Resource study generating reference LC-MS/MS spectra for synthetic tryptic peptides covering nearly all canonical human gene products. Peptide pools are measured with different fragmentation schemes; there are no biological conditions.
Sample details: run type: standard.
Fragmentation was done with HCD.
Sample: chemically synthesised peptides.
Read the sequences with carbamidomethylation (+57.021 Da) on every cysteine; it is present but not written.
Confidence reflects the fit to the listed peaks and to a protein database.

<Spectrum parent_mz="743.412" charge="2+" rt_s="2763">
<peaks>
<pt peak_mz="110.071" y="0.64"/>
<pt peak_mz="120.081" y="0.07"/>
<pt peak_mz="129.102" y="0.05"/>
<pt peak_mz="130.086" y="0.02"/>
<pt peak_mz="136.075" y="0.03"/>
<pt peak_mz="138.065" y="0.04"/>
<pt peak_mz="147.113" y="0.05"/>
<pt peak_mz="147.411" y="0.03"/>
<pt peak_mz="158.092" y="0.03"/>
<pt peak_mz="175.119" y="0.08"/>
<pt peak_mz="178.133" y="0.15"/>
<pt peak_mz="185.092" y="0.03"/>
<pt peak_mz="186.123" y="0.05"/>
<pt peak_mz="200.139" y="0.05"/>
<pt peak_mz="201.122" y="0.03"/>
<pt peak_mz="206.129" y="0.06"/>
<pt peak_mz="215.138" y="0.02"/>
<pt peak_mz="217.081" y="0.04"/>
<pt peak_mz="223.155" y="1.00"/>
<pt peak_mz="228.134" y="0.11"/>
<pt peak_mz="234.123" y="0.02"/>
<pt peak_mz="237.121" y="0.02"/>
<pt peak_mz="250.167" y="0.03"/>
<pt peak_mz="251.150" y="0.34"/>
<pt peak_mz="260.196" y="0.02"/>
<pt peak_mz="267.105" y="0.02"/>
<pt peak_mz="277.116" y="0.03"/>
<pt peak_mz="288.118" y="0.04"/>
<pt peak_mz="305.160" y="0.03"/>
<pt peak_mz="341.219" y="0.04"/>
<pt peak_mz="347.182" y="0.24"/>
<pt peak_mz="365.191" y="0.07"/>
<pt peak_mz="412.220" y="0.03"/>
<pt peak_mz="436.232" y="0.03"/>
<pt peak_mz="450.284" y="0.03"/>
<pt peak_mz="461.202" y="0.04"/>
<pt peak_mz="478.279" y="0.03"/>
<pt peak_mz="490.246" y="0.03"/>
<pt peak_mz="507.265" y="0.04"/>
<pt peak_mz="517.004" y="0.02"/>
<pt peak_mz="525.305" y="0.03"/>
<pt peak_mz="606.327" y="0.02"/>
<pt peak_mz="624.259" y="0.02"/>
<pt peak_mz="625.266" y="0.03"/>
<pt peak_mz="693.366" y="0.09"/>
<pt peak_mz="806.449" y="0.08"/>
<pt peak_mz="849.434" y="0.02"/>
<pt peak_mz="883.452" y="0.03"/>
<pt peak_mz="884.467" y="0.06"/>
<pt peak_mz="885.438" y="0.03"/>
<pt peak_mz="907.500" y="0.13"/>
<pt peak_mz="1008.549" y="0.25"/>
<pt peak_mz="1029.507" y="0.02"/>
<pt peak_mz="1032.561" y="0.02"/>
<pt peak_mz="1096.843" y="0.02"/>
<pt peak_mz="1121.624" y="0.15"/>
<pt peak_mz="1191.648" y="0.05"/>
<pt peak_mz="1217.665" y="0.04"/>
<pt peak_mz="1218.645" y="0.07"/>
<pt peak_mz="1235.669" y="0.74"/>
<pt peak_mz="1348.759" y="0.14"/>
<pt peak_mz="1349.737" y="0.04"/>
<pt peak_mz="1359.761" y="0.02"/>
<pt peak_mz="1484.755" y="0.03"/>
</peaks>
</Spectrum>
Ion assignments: 175.119 = y1, 436.232 = y4, 507.265 = y5, 606.327 = y6, 693.366 = y7, 347.182 = y7 2+, 806.449 = y8, 907.500 = y9, 1008.549 = y10, 1121.624 = y11, 1235.669 = y12, 1348.759 = y13, 251.150 = b2, 365.191 = b3, 478.279 = b4, 158.092 = y1-NH3, 305.160 = y2-NH3, 490.246 = y5-NH3, 1217.665 = y12-H2O, 1218.645 = y12-NH3, 223.155 = a2, 450.284 = a4, 200.139 = internal IN-CO, 201.122 = internal LS, 215.138 = internal LT, 228.134 = internal IN, 341.219 = internal INL, 110.071 = immonium H, 120.081 = immonium F
Proposed peptides:
  HINLTTLSVAGGFR	confident
Calculated mass: 1484.8100 Da | Matched intensity: 78% | Neutral mass: 1484.809 Da | Order taken from the database: G11-F13